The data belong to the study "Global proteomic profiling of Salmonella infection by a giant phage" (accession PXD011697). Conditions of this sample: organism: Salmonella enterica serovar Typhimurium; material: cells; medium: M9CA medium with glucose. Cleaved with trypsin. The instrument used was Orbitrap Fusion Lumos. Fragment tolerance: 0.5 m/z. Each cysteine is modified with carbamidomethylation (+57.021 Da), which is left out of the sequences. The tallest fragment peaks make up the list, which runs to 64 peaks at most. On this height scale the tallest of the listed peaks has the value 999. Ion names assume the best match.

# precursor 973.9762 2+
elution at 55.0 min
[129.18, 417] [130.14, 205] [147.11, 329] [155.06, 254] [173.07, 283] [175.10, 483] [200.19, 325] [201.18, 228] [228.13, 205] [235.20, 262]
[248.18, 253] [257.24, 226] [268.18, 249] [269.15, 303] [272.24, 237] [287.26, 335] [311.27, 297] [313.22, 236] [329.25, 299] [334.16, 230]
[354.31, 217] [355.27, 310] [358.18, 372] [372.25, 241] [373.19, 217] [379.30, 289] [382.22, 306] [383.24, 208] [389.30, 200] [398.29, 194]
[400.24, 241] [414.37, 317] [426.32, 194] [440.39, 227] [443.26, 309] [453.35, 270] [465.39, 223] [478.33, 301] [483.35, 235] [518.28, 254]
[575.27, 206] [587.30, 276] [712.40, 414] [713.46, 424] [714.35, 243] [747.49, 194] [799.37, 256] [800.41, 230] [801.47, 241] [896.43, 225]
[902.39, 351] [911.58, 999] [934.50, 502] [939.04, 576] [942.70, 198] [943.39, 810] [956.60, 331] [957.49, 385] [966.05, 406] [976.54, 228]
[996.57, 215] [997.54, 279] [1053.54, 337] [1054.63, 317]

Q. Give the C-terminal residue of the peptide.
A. It is lysine (K).

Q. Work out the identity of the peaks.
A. y1 +K = 147.11 | y2 +T = 248.18 | y3 +M = 379.30 | y4 +V = 478.33 | y6 +PH = 712.40 | y7 +S = 799.37 | b3 +AGA = 200.19 | b4 +S = 287.26 | b5 +L = 400.24 | b4-18 = 269.15 | b5-18 = 382.22 | b6-18 = 453.35 | b10-18 = 934.50 | a5 = 372.25 | b2 or y1-18 = 129.18

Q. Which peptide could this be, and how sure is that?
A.
#1 AGASLATCYGPVSPHVMTK	very strong

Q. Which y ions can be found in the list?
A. y1, y2, y3, y4, y6 and y7.